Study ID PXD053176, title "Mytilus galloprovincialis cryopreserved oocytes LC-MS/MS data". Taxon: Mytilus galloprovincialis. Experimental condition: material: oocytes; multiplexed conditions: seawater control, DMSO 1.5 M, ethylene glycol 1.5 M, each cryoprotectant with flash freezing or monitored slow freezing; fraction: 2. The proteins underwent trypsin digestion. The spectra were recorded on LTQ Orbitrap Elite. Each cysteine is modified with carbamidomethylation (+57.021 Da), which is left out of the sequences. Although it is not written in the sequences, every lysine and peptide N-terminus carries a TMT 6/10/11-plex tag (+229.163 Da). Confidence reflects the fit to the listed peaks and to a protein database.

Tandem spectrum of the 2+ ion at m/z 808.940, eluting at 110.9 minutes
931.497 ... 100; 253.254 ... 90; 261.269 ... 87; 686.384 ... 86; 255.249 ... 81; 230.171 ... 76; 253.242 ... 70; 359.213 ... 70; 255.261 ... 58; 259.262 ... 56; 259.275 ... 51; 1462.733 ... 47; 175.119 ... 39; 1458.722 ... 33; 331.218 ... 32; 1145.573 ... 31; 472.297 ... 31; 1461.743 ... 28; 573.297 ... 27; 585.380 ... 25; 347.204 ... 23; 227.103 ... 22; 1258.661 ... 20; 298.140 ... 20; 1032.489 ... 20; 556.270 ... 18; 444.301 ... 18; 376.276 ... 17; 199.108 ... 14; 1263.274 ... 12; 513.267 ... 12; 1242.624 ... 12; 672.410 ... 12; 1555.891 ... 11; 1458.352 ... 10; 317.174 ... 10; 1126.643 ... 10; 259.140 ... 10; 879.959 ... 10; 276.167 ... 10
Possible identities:
1. ELLSSGDIPEATR (very high, 99%)
Mods: only the fixed ones; Matched intensity: 50%; Backbone bonds with an ion: 9 of 12; Protein: Programmed cell death protein 4 (MGAL_10B022127, A0A8B6GZ77); Location: 327-339
Ion assignments: 175.12 [y1] | 199.11 [int(PE-CO)] | 227.10 [int(PE)] | 230.17 [cleaved tag] | 259.14 [y2-NH3] | 276.17 [y2] | 298.14 [int(PEA)] | 331.22 [a1] | 347.20 [y3] | 359.21 [b1] | 444.30 [a2] | 472.30 [b2] | 556.27 [y5-NH3] | 573.30 [y5] | 585.38 [b3] | 672.41 [b4] | 686.38 [y6] | 931.50 [b7] | 1032.49 [y10] | 1145.57 [y11] | 1258.66 [y12]